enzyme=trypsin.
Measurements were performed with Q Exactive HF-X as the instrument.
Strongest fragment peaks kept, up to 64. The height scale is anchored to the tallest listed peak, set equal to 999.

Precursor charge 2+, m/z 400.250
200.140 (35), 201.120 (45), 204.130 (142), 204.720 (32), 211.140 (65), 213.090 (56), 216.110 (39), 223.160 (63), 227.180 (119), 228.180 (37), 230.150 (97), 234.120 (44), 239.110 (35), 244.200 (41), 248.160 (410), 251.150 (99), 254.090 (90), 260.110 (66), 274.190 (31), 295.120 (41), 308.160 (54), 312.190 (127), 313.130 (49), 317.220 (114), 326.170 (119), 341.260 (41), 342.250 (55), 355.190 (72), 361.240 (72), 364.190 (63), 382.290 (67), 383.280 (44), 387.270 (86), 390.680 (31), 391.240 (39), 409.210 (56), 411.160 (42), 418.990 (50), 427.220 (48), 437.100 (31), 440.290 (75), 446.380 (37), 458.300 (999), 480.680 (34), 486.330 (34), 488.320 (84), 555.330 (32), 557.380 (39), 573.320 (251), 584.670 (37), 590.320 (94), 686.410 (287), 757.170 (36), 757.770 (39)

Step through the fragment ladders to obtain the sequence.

The uncharged mass of the precursor at m/z 400.250 (2+) is 798.485 Da.

Take water plus a proton (19.018) as the start and read the y series from the C-terminus:
y2 248.160: +229.142 = a gap consistent with K + T
y3 361.240: +113.080 = L/I
y4 458.300: +97.060 = P
y5 573.320: +115.020 = D
y6 686.410: +113.090 = L/I
Subtracting the last y ion from MH+: 113.08 = L/I

So far the sequence reads LLDPL[229.142], with masses in place of the unread parts. Any L could be I.

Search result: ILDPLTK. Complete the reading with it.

TK weighs 229.143, for the gap of 229.142.
The whole peptide comes to 798.485 Da, against 798.485 measured.

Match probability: 0.99
What each peak is: y(2)-H2O (230.150); y(2) (248.160); int. PLT (312.190); int. LDP (326.170); y(3) (361.240); prec-H2O^2+ (391.240); int. DPLT (427.220); y(4)-H2O (440.290); y(4) (458.300); y(5) (573.320); y(6) (686.410)